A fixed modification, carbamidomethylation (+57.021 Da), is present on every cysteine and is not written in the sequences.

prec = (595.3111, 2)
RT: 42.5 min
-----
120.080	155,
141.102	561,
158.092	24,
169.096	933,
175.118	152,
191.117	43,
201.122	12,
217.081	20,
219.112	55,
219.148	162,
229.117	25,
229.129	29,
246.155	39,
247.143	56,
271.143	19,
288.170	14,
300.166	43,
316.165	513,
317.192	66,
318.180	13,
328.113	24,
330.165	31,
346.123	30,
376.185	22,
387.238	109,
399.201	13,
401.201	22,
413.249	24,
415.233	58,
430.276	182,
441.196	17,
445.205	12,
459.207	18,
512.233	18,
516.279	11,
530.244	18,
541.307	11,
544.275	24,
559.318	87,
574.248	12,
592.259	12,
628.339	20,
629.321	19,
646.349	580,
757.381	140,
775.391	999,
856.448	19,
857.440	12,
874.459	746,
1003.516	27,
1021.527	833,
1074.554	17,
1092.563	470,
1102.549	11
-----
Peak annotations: y1 +R (175.12) | y2 +A (246.16) | y3 +A (317.19) | y4 +L (430.28) | y5 +E (559.32) | y6 +S (646.35) | y7 +E (775.39) | y8 +V (874.46) | y9 +F (1021.53) | y10 +A (1092.56) | b2 +PA (169.10) | b3 +F (316.17) | b4 +V (415.23) | b5 +E (544.28) | y1-NH3 (158.09) | y2-NH3 (229.13) | y3-NH3 (300.17) | y4-NH3 (413.25) | y5-H2O (541.31) | y6-H2O (628.34) | y6-NH3 (629.32) | y7-H2O (757.38) | y8-H2O (856.45) | y8-NH3 (857.44) | y9-H2O (1003.52) | y10-H2O (1074.55) | a2 (141.10) | a3 (288.17) | a4 (387.24) | a5 (516.28) | int. AF-CO (191.12) | int. VE-CO (201.12) | int. ES (217.08) | int. AF (219.11) | int. FV-CO (219.15) | int. VE (229.12) | int. FV (247.14) | int. AFV (318.18) | int. ESE-H2O (328.11) | int. SEL (330.17) | int. ESE (346.12) | int. FVE (376.19) | int. SELA (401.20) | int. ESEL (459.21) | imm(F) (120.08)
Plausible peptides:
* PAFVESELAAR, 99%
Modifications: none | Elemental formula: C53H84N14O17 | Calculated mass: 1188.6139 Da | Share of listed intensity explained: 98% | Bond coverage: 10 of 10 | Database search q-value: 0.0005 | Observed mass: 1188.608 Da | Peptide ends: one end was not made by the enzyme

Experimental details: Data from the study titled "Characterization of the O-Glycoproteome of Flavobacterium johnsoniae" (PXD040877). Taxon: Flavobacterium johnsoniae UW101. Sample details: strain: UW101; material: soluble fraction; extract: SDS-PAGE gel bands, trypsin digest. The protease here was trypsin. What were the spectra measured on? Orbitrap Fusion Lumos.